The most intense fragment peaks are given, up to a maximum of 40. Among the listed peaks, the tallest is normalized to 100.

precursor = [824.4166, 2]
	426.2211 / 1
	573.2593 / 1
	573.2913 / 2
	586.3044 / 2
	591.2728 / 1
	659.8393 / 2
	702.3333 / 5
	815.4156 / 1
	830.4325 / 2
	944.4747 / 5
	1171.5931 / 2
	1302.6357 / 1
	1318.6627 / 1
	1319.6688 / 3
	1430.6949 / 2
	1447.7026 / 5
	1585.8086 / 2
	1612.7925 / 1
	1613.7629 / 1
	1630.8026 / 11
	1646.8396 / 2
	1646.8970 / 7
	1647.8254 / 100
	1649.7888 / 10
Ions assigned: 426.22 y3, 573.29 y4, 702.33 y5, 830.43 y6, 944.47 y7, 1171.59 y9, 586.30 y9++, 1318.66 y10, 659.84 y10++, 1447.70 y11, 591.27 b5, 1430.69 y11-NH3, 573.26 b5-H2O, 815.42 precursor-H2O++, 1647.83 precursor
Interpretation: SLEFNINKEFHNR (99%)
Precursor error: +1.3 ppm
Share of listed intensity explained: 78%
Backbone bonds with an ion: 9 of 12
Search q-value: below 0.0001
Source protein: Outer membrane protein assembly factor BamD (bamD, A0A3M7TGE9)
Residues: 458-470
Organism: Chryseobacterium nematophagum
Neutral mass: 1646.819 Da

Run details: This sample is of Chryseobacterium nematophagum origin. Peptides were produced with trypsin as the protease. Source instrument: timsTOF HT.